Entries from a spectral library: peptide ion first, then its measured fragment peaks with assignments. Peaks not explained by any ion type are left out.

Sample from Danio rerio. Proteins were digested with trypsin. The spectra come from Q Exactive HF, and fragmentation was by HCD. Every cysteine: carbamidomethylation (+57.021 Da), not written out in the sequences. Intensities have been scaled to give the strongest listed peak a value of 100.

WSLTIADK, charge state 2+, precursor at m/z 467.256
159.0917,100% (immonium W) / 747.4215,64% (y7+) / 333.1767,41% (y3+) / 147.1127,40% (y1+) / 547.3063,38% (y5+) /
660.3867,33% (y6+) / 458.7360,18% (precursor-NH3++) / 262.1394,18% (y2+) / 458.2580,16% (precursor-H2O++) / 446.2580,14% (y4+)
Match confidence: very high, 99%